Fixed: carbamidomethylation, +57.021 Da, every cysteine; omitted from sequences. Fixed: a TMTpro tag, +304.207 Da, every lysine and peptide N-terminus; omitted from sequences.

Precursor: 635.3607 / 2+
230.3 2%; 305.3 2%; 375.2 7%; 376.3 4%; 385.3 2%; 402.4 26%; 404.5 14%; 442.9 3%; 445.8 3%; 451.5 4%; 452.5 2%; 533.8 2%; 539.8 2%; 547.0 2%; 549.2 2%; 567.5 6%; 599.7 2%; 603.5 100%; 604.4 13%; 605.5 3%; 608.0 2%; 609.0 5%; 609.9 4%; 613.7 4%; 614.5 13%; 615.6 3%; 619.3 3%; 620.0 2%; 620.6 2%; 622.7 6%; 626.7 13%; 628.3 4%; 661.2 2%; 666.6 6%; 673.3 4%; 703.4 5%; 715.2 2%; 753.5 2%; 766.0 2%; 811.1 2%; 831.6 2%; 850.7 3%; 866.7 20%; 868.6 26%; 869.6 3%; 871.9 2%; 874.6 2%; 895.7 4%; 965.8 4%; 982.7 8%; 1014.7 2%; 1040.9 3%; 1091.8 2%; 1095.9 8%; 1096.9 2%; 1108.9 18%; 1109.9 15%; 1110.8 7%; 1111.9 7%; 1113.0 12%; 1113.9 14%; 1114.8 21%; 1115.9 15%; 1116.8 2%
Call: VYVSDNIR (high, 99%)
Mods: only the fixed ones
Chemical formula: C50[13C]7H93N13[15N]2O17
Monoisotopic mass: 1268.7049 Da
Error: +1.5 ppm
Intensity explained: 33%
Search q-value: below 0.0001
Source protein: Nuclear pore membrane glycoprotein 210 (NUP210, Q8TEM1)
Peaks accounted for:
230.3 2% unknown; 305.3 2% unknown; 375.2 7% unknown; 376.3 4% unknown; 385.3 2% y3-NH3; 402.4 26% y3; 404.5 14% b1; 442.9 3% unknown; 445.8 3% unknown; 451.5 4% unknown; 452.5 2% unknown; 533.8 2% unknown; 539.8 2% unknown; 547.0 2% unknown; 549.2 2% unknown; 567.5 6% b2; 599.7 2% unknown; 603.5 100% unknown; 604.4 13% y5; 605.5 3% y5 isotope; 608.0 2% unknown; 609.0 5% unknown; 609.9 4% unknown; 613.7 4% unknown; 614.5 13% unknown; 615.6 3% unknown; 619.3 3% unknown; 620.0 2% unknown; 620.6 2% unknown; 622.7 6% unknown; 626.7 13% p-H2O²⁺; 628.3 4% unknown; 661.2 2% unknown; 666.6 6% b3; 673.3 4% unknown; 703.4 5% y6; 715.2 2% unknown; 753.5 2% b4; 766.0 2% unknown; 811.1 2% unknown; 831.6 2% unknown; 850.7 3% b5-H2O; 866.7 20% y7; 868.6 26% b5; 869.6 3% b5 isotope; 871.9 2% unknown; 874.6 2% unknown; 895.7 4% unknown; 965.8 4% unknown; 982.7 8% b6; 1014.7 2% unknown; 1040.9 3% unknown; 1091.8 2% unknown; 1095.9 8% b7; 1096.9 2% b7 isotope; 1108.9 18% unknown; 1109.9 15% unknown; 1110.8 7% unknown; 1111.9 7% unknown; 1113.0 12% unknown; 1113.9 14% unknown; 1114.8 21% unknown; 1115.9 15% unknown; 1116.8 2% unknown

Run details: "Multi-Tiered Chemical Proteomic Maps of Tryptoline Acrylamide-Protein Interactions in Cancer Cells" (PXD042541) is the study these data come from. The sample derives from Homo sapiens. Conditions of this sample: strain: Ramos; material: cells. For digestion, trypsin was used. Ion dissociation was performed by CID. Fragments were measured at unit resolution, so match them within 0.5 m/z.